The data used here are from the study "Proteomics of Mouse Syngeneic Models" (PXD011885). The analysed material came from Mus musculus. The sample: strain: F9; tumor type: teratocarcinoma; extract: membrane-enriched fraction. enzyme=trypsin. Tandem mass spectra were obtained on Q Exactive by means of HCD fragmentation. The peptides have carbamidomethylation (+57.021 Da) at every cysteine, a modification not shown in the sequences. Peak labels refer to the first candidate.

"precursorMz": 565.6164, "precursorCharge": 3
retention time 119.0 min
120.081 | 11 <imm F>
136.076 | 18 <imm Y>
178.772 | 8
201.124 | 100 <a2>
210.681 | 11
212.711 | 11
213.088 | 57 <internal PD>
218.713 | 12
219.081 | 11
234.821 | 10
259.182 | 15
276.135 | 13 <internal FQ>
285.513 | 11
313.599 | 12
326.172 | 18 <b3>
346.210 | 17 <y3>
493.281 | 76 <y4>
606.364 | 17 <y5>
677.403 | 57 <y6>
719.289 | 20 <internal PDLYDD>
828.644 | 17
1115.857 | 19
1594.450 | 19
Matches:
1. DIPDLYDDAAIFQAK (confidence 0.85)
2. something else (confidence 0.15)
Modified residues: none
Molecular formula: C77H115N17O26
Calculated mass: 1693.8199 Da
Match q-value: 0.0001
Species: Mus musculus
Observed mass: 1693.827 Da